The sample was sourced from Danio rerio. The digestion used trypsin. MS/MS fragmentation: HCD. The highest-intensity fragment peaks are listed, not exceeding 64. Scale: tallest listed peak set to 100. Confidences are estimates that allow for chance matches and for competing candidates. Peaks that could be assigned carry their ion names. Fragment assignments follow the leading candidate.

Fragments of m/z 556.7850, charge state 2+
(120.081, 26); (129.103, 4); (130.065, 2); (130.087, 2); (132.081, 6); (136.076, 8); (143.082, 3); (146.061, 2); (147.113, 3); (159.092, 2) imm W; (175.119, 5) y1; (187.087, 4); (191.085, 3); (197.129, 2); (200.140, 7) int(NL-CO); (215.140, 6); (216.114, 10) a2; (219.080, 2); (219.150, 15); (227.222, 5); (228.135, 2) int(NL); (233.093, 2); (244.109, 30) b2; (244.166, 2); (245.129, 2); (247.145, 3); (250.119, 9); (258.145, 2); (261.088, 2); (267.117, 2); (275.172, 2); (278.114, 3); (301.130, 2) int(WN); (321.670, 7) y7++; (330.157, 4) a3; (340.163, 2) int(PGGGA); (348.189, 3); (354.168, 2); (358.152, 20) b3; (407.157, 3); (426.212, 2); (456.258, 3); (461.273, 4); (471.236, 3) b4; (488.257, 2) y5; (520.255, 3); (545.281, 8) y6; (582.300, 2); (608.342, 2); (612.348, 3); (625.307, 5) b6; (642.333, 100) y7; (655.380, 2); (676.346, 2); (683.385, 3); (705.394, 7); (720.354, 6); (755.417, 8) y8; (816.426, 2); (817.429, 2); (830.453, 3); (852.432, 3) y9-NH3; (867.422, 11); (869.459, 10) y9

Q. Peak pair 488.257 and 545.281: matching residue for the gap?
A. Gap: 57.024 | Match: glycine (G) | Residue mass: 57.021

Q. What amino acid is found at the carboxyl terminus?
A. Arginine (R).

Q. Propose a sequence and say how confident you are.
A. GWNLPGGGAQR
Est. probability: 99%

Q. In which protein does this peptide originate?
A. Glutamate carboxypeptidase 2 (naalad2, Q7ZUD9), residues 233 to 243.

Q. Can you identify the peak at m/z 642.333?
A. That's y7 at m/z 642.333, in other words the last 7 residues (PGGGAQR), charge 1+.